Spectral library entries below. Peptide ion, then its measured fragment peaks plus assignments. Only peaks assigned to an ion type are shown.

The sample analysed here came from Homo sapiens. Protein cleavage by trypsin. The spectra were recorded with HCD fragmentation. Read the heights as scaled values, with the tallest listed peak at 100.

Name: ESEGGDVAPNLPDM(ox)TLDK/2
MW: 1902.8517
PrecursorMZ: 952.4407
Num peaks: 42
129.104 2 y_1-H2O
147.114 3 y_1
187.073 6 int. EG
199.073 9 b_2-H2O
212.104 5 int. PN
217.084 8 b_2
230.079 5 int. GGD
262.143 7 y_2
325.190 6 int. PNL
328.116 11 b_3-H2O
329.148 4 int. GGDV
346.128 4 b_3
359.122 12 int. EGGD
375.226 4 y_3
385.138 7 b_4-H2O
442.158 6 b_5-H2O
476.275 7 y_4
557.188 34 b_6-H2O
559.314 3 y_5-CH4SO
575.197 13 b_6
580.295 6 y_10²⁺
623.312 7 y_5
656.258 15 b_7-H2O
674.262 10 b_7
689.285 4 int. PDM(ox)TLD
717.305 4 a_8
727.295 14 b_8-H2O
745.304 15 b_8
771.395 16 y_7-CH4SO
817.381 8 y_7-H2O
835.392 45 y_7
884.475 3 y_8-CH4SO
948.476 7 y_8
1069.485 3 b_11
1095.576 28 y_10-CH4SO
1141.564 12 y_10-H2O
1159.574 100 y_10
1166.616 9 y_11-CH4SO
1212.591 5 y_11-H2O
1230.611 35 y_11
1329.676 8 y_12
1558.748 3 y_15
Assignment confidence: confident

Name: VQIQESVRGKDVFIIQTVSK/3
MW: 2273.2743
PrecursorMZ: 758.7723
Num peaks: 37
120.082 7 immonium F
129.103 12 y_1-H2O
130.087 4 y_1-NH3
147.114 8 y_1
200.141 8 a_2
211.109 33 b_2-NH3
214.156 3 int. QI-CO
216.136 4 y_2-H2O
228.136 98 b_2
234.147 19 y_2
242.152 14 int. QI
333.216 7 y_3
341.220 13 b_3
434.264 10 y_4
545.298 7 y_5-NH3
562.323 12 y_5
620.843 12 b_11²⁺
675.410 23 y_6
683.064 4 y_18³⁺
725.751 8 y_19³⁺
745.946 4 y_13²⁺
752.758 3 prec-H2O³⁺
791.441 7 b_14-H2O²⁺
800.454 3 b_14²⁺
838.994 11 y_15²⁺
903.519 23 y_16²⁺
935.564 14 y_8
958.546 9 y_17-H2O²⁺
959.034 18 y_17-NH3²⁺
967.545 51 y_17²⁺
968.049 76 y_17²⁺ isotope
1015.579 16 y_18-NH3²⁺
1024.093 100 y_18²⁺
1034.625 9 y_9
1079.606 9 y_19-NH3²⁺
1088.122 11 y_19²⁺
1149.667 7 y_10
Assignment confidence: confident

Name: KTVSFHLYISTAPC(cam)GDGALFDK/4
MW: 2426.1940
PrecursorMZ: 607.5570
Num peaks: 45
101.071 16 int. GA-CO
110.072 45 immonium H
120.081 82 immonium F
129.066 7 int. GA
129.102 100 y_1-H2O
130.086 25 y_1-NH3
133.043 12 immonium C(cam)
136.075 62 immonium Y
147.112 41 y_1
157.133 20 int. AL-CO
173.128 12 int. TV-CO
183.112 5 int. TV-H2O
185.128 9 int. AL
187.108 8 int. VS
201.123 19 int. TV
235.107 8 int. SF
242.149 11 int. GAL
244.092 10 int. DGA
249.159 12 int. LY-CO
251.148 8 int. HL
262.139 32 y_2
277.154 10 int. LY
301.114 11 int. GDGA
350.691 20 b_6²⁺
407.236 33 b_7²⁺
409.208 39 y_3
430.137 19 int. PC(cam)GD
480.252 14 b_8-NH3²⁺
488.768 34 b_8²⁺
522.294 17 y_4
540.247 26 y_10²⁺
545.307 18 b_9²⁺
579.818 9 b_10-H2O²⁺
580.319 9 b_10-H2O²⁺ isotope
650.352 24 y_6
665.855 7 b_12-H2O²⁺
700.375 17 b_6
747.368 9 y_7-H2O
765.375 11 y_7
813.459 18 b_7
822.398 46 y_8
976.518 15 b_8
982.428 36 y_9
1079.477 13 y_10
1089.594 9 b_9
Assignment confidence: confident

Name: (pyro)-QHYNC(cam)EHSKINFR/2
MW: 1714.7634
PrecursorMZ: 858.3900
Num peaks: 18
101.072 7 immonium Q
110.072 40 immonium H
120.081 9 immonium F
136.076 10 immonium Y
175.119 48 y_1
221.103 45 a_2
249.098 100 b_2
412.162 13 b_3
436.229 25 y_3
498.212 10 a_4
526.205 12 b_4
549.312 22 y_4
677.409 26 y_5
764.441 35 y_6
815.271 9 b_6
901.497 34 y_7
1030.544 9 y_8
1190.583 9 y_9
Assignment confidence: confident

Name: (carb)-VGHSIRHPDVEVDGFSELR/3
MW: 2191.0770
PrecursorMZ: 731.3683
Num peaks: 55
120.080 5 immonium F
143.082 6 b_1
158.092 6 y_1-NH3
167.093 12 int. GH-CO
175.119 33 y_1
185.092 8 int. PD-CO
195.088 17 int. GH
213.087 29 int. PD
229.118 4 int. VE
271.176 9 y_2-NH3
282.119 5 int. GHS
288.203 43 y_2
309.167 15 a_3
312.155 13 int. PDV
337.161 13 b_3
357.225 6 int. SIR
407.208 4 b_7-NH3²⁺
415.722 5 b_7²⁺
417.245 5 y_3
424.194 8 b_4
441.197 14 int. PDVE
504.277 13 y_4
513.248 18 b_9-NH3²⁺
521.762 42 b_9²⁺
562.783 5 b_10-NH3²⁺
571.296 10 b_10²⁺
627.304 6 b_11-NH3²⁺
635.817 29 b_11²⁺
651.344 7 y_5
665.000 20 y_17³⁺
676.348 6 b_6-NH3
681.829 12 y_12²⁺
684.007 15 y_18³⁺
693.379 16 b_6
708.367 100 y_6
741.853 5 y_13-NH3²⁺
771.372 6 b_14²⁺
802.441 11 a_7
813.405 6 b_7-NH3
823.393 84 y_7
828.407 7 y_14²⁺
828.910 9 y_14²⁺ isotope
830.437 31 b_7
884.952 16 y_15²⁺
919.461 12 y_16-H2O²⁺
922.463 54 y_8
928.468 76 y_16²⁺
997.003 8 y_17²⁺
1025.505 15 y_18²⁺
1033.488 7 y_9-H2O
1051.503 39 y_9
1150.571 32 y_10
1265.604 11 y_11
1362.651 16 y_12
1499.698 5 y_13
Assignment confidence: confident